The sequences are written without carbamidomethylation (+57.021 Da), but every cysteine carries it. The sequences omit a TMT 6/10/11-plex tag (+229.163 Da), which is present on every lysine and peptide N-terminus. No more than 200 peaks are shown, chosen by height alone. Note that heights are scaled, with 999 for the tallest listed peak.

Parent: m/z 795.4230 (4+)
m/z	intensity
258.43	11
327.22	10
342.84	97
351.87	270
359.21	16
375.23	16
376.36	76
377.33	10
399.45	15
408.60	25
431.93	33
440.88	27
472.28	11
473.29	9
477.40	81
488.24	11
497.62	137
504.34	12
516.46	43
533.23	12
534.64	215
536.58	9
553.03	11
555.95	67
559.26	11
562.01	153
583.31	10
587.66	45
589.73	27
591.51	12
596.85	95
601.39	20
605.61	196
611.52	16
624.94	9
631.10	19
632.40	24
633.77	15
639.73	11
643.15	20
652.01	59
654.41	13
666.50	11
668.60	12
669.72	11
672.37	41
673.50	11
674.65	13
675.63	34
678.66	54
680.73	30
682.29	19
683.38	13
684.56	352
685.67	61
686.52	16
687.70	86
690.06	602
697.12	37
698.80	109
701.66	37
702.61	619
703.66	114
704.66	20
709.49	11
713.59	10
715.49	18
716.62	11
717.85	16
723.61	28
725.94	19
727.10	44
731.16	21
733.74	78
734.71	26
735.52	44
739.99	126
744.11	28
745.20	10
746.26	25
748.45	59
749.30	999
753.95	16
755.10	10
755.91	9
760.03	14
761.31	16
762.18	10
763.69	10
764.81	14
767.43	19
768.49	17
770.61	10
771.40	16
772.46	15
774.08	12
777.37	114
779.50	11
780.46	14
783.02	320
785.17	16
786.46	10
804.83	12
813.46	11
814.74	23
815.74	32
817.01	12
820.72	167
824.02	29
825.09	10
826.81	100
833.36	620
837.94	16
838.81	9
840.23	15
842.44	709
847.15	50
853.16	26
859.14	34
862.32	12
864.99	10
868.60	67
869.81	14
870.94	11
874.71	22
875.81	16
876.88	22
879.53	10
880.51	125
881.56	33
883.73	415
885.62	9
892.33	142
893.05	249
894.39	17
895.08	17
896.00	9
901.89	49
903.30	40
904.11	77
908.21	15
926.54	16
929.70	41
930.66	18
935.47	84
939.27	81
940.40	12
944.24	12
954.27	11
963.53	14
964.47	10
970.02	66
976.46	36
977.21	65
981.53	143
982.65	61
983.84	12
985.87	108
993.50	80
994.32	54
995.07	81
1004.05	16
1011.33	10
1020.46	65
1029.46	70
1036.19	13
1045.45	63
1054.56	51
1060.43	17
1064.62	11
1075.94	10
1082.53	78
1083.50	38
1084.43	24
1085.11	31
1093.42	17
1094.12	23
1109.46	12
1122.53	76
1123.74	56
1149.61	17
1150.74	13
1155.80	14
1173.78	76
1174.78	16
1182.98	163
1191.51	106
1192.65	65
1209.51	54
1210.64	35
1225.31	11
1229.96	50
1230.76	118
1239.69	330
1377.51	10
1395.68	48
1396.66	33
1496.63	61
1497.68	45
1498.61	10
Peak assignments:
m/z 351.87: y5^2
m/z 376.36: y1
m/z 377.33: y1 iso1
m/z 477.40: y2
m/z 497.62: b6^2
m/z 516.46: y3-H2O
m/z 534.64: y3
m/z 562.01: b7^2
m/z 605.61: y4
m/z 632.40: b3
m/z 684.56: y5-H2O
m/z 685.67: y5-H2O iso1
m/z 687.70: y11^2
m/z 698.80: b9^2
m/z 702.61: y5
m/z 703.66: y5 iso1
m/z 744.11: y12^2
m/z 749.30: b10^2
m/z 815.74: y6
m/z 833.36: y14-H2O^2
m/z 842.44: y14^2
m/z 847.15: b12^2
m/z 880.51: b5
m/z 881.56: b5 iso1
m/z 883.73: y15-H2O^2
m/z 939.27: b14^2
m/z 985.87: y16^2
m/z 1029.46: y17^2
m/z 1182.98: b18^2
Candidate: CLETFIESWTPVLAETQELPAGTK - 0.99
Mods: only the fixed ones; Precursor mass error: -1.4 ppm; Intensity explained: 47%; Taxon: Saccharomyces cerevisiae; Residues the ladder does not order: C1-E3, T4-F5, P11-V12, E15-E18

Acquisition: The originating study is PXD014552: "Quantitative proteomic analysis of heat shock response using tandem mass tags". Sample origin: Saccharomyces cerevisiae. Conditions of this sample: run type: fraction series; method: TMT 2-plex, multinotch SPS-MS3, Orbitrap Fusion; fraction: super-fraction 10. Fragments were measured at unit resolution, so match them within 0.5 m/z.